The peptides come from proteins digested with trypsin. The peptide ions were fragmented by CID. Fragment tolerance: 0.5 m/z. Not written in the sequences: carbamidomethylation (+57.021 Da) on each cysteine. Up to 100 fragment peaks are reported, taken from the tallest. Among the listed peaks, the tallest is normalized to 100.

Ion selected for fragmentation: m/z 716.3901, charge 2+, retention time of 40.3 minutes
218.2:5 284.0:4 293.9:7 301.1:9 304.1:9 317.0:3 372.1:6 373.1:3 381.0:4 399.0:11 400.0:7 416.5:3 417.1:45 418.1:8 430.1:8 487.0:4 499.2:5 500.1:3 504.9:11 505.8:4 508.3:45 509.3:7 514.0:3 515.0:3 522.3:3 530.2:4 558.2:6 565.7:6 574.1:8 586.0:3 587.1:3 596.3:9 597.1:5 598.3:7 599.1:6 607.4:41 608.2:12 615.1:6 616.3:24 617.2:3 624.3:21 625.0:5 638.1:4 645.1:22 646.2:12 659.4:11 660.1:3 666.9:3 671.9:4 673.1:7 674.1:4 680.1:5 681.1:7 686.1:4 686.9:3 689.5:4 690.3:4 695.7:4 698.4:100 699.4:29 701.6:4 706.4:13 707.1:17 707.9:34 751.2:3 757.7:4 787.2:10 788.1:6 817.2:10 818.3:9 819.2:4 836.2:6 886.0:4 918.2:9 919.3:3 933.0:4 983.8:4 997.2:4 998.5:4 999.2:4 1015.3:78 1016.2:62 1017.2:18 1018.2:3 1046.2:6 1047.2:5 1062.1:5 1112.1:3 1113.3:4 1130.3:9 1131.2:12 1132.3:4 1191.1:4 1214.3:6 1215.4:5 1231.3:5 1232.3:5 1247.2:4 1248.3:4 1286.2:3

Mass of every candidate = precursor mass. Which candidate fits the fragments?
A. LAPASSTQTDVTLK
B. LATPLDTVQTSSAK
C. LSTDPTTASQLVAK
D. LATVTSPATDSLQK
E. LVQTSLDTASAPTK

Select C (LSTDPTTASQLVAK). The b and y ion matches total 3 for A, 6 for B, 19 for C, 6 for D and 5 for E.

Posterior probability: 99%
Interpreted peaks: 284.0 is b3-H2O, 317.0 is y3, 399.0 is b4-H2O, 417.1 is b4, 418.1 is b4 iso1, 430.1 is y4, 508.3 is y10++, 514.0 is b5, 558.2 is y5, 587.1 is a6, 607.4 is y12-H2O++, 615.1 is b6, 616.3 is y12++, 645.1 is y6, 646.2 is y6 iso1, 707.1 is precursor-H2O++, 787.2 is b8, 788.1 is b8 iso1, 817.2 is y8, 918.2 is y9, 919.3 is y9 iso1, 1015.3 is y10, 1016.2 is y10 iso1, 1113.3 is y11-NH3, 1130.3 is y11, 1231.3 is y12